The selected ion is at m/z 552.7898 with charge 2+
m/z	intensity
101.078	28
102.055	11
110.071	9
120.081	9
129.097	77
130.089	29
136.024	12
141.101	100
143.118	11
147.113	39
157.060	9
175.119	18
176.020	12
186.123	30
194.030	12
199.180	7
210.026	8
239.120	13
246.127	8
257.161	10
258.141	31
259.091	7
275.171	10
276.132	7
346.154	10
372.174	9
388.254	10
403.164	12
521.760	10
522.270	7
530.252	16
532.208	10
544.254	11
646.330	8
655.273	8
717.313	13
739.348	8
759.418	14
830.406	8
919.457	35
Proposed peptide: (+57.02)-KC(+57.02)LEELQK
Estimated confidence: leaning, 70%
Next best: K(+57.02)C(+57.02)LEELQK (doubtful, 15%)
Too few site-determining ions to place the modification firmly.
Organism: Homo sapiens
Measured neutral mass: 1103.565 Da
Fragment assignments under the best match:
y1: 147.113
y7: 919.457
y2-17: 258.141
b1: 186.123
y6: 759.418
int. C(+57.02)LE: 403.164
Imm-E: 102.055
y2-18: 257.161
b2: 346.154
y3: 388.254
y2: 275.171
int. C(+57.02)LEE: 532.208
int. LEE: 372.174
b6: 830.406

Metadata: Source species: Homo sapiens. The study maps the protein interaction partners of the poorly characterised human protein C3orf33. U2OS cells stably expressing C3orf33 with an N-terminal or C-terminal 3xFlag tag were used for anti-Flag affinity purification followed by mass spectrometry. The sample: strain: U2OS; material: cells; genotype: stable expression of 3xFlag-tagged C3orf33; treatment: anti-Flag affinity purification; medium: DMEM high glucose with 10% FBS; extract: anti-Flag bead eluate (3xFlag peptide competition). Protease for the digest: trypsin. For these measurements the instrument was Q Exactive.